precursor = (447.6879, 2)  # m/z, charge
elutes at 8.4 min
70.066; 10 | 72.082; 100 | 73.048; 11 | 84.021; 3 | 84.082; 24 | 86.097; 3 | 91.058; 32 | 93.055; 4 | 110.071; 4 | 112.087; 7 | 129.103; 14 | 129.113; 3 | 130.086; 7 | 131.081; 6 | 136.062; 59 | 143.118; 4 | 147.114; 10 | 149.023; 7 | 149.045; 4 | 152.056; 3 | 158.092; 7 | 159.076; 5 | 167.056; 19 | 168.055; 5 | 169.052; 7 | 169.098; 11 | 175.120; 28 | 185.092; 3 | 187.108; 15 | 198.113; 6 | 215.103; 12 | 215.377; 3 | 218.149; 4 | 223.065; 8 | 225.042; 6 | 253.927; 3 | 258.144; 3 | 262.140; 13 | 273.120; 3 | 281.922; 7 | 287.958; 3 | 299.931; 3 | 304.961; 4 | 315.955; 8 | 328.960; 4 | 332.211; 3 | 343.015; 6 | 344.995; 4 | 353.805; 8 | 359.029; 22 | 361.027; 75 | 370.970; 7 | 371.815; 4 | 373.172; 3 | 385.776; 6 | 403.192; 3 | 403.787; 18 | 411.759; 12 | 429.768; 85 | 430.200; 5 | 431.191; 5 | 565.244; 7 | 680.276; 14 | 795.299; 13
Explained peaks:
147.114 y1
262.140 y2
565.244 y5
680.276 y6
795.299 y7
215.103 b2
129.103 y1-H2O
130.086 y1-NH3
373.172 y3-H2O
187.108 a2
72.082 immonium V
84.082 immonium K-NH3
Match: VDDSSEDK [confident, 99%]
Mods: none
Chemical formula: C34H55N9O19
Precursor mass error: -0.2 ppm
Matched intensity: 29%
Protein match: Alanine--tRNA ligase, cytoplasmic (AARS1, P49588)
Taxon: Homo sapiens
Order not fixed by the main ion series: S4-E6

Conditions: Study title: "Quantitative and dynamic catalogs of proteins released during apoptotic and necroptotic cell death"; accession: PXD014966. The sample under study is from Homo sapiens. Sample details: time: 7 h; method: label-free. Cleavage enzyme: trypsin. Tandem mass spectra were obtained by HCD.